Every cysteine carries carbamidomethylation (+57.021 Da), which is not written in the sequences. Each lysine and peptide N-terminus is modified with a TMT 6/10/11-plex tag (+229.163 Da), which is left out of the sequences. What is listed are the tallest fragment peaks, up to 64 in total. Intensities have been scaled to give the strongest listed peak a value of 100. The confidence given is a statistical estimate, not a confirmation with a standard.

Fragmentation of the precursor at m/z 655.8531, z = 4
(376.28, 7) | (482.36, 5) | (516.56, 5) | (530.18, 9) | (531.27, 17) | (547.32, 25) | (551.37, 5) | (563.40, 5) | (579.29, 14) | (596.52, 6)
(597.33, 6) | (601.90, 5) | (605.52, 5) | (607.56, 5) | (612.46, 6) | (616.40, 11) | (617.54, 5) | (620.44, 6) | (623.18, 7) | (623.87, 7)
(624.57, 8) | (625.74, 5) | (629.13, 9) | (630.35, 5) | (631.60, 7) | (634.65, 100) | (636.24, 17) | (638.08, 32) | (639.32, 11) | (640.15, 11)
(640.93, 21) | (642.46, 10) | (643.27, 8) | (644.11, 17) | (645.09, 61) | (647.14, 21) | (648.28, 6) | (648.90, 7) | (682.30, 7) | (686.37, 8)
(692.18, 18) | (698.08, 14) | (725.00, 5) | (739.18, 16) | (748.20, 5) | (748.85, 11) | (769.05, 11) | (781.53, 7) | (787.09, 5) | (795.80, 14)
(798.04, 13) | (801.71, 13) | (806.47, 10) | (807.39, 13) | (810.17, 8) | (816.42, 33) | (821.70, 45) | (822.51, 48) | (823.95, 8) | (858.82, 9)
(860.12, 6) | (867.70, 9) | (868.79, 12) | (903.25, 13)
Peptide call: SYVTTSTRTYSLGSALRPSTSR
Est. probability: 99%
Mods: only the fixed ones
Chemical formula: C109[13C]4H187N32[15N]O38
Mass error: +0.5 ppm
Intensity explained: 21%
Bonds covered: 12 of 21
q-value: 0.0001
Protein match: Vimentin (VIM, P08670)
Protein positions: 29-50
Interpreted peaks: 547.32 is y5; 816.42 is y7; 616.40 is y12^2; 698.08 is y13^2; 748.85 is y14^2; 769.05 is y21^3; 579.29 is b3; 781.53 is b5; 739.18 is b11^2; 795.80 is b12^2; 823.95 is b13^2; 867.70 is b14^2; 903.25 is b15^2

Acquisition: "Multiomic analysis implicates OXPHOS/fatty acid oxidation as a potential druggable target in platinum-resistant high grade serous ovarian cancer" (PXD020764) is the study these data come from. The sample under study is from Homo sapiens. Sample conditions: material: cells; health: high grade serous ovarian cancer; extract: acetyl-lysine peptide enrichment (acetylome); multiplexed conditions: cell line pairs (platinum-sensitive and resistant), carboplatin 8 h, 24 h or vehicle, plus bridge channel. Digestion: trypsin. Which instrument and fragmentation? Orbitrap Fusion and CID. Fragment masses are of low resolution, good to about 0.5 m/z.